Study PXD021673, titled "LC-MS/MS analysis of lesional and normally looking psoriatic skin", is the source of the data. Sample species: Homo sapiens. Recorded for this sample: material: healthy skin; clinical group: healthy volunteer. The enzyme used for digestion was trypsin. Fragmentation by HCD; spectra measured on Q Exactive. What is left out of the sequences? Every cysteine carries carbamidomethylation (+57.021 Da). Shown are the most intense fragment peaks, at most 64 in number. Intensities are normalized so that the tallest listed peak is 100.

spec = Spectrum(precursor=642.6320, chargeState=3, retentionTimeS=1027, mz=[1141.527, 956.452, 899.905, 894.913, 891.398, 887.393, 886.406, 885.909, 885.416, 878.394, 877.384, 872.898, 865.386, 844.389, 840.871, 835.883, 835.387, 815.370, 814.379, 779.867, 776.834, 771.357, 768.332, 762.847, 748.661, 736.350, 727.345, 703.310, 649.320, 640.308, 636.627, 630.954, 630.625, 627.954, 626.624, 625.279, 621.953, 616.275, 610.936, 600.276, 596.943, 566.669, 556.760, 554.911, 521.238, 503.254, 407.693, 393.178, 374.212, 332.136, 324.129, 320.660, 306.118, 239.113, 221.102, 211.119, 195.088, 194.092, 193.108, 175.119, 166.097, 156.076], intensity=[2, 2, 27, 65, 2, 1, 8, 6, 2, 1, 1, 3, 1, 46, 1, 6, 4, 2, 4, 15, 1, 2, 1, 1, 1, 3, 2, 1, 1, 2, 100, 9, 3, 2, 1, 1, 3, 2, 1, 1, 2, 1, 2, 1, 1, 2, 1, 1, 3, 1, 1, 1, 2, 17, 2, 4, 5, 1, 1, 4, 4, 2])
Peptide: HTESSSRGQAASSHEQAR (prob. 99%)
PTMs: none
Monoisotopic mass: 1924.8736 Da
Precursor mass error: +0.3 ppm
Cleavages seen: 15 of 17
Protein: Filaggrin (FLG, P20930)
Taxon: Homo sapiens
Neutral mass: 1924.874 Da
Ion assignments: 636.627 [precursor-H2O+++], 894.913 [y17++], 844.389 [y16++], 239.113 [b2], 779.867 [y15++], 886.406 [y17-NH3++], 835.883 [y16-NH3++], 885.909 [y17-H2O++], 835.387 [y16-H2O++], 175.119 [y1], 814.379 [y7], 211.119 [a2], 736.350 [y14++], 374.212 [y3], 771.357 [y15-NH3++], 556.760 [b11++], 596.943 [y17+++], 885.416 [y8], 1141.527 [y11], 221.102 [b2-H2O], 956.452 [y9], 640.308 [y5], 727.345 [y6], 503.254 [y4], 407.693 [y7++], 776.834 [b15++], 840.871 [b16++], 600.276 [b12++], 393.178 [b7++], 320.660 [y5++], 703.310 [b14-H2O++], 649.320 [y12++], 768.332 [b7-NH3], 521.238 [b10++]